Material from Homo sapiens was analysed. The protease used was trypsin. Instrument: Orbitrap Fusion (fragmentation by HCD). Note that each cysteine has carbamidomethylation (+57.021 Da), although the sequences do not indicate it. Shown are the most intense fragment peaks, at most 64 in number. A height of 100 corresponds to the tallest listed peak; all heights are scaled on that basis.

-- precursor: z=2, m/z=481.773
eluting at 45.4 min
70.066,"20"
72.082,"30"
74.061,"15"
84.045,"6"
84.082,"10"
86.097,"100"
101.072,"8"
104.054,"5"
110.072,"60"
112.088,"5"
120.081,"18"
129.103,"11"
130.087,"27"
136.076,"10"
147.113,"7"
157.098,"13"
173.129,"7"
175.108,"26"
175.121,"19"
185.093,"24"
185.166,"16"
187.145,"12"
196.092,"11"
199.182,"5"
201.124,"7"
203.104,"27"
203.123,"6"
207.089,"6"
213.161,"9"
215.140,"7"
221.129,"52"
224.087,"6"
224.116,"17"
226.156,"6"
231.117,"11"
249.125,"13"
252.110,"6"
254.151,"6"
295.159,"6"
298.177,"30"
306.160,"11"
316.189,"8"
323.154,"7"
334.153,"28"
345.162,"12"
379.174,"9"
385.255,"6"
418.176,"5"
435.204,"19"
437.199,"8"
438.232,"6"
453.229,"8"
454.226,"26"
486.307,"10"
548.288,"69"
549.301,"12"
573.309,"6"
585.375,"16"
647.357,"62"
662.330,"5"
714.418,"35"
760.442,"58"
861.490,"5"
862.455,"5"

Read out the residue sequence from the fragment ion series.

The precursor has m/z 481.773 and charge 2+, which gives a neutral mass of 961.531 Da.

y ions in order from the C-terminus, measured from water plus a proton (19.018):
y1 175.121: +156.103 = R
y3 435.204: +260.083 = a gap, perhaps E + M
y4 548.288: +113.084 = L/I
y5 647.357: +99.069 = V
y6 760.442: +113.085 = L/I
y7 861.490: +101.048 = T
From the final y ion to the full peptide (MH+): 101.05 = T

Here is the b series, read from the N-terminus and starting from a proton (1.007):
b2 203.104: +202.097 = a gap, perhaps A + M, or T + T
b3 316.189: +113.085 = L/I

These steps get as far as TTLVL[260.083]R, leaving the gaps open. Read L as L or I.

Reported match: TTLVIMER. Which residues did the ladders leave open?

The gap of 260.083 is ME, calculated 260.083.
Whole peptide: calculated 961.527 Da, measured 961.531.

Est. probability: 0.99
Peak assignments: 72.082 is imm. V | 74.061 is a1 | 84.045 is imm. E-H2O | 86.097 is imm. L/I | 104.054 is imm. M | 112.088 is imm. R-NH3 | 175.108 is a2 | 175.121 is y1 | 185.093 is b2-H2O | 185.166 is int LV-CO | 187.145 is int TL-CO | 203.104 is b2 | 213.161 is int LV | 215.140 is int TL | 298.177 is b3-H2O | 316.189 is b3 | 418.176 is y3-NH3 | 435.204 is y3 | 548.288 is y4 | 647.357 is y5 | 760.442 is y6 | 861.490 is y7
Likely also present: TFEVTPIR, charge 2, m/z 481.77; its peaks: 249.125 is b2 | 385.255 is y3 | 486.307 is y4 | 585.375 is y5 | 714.418 is y6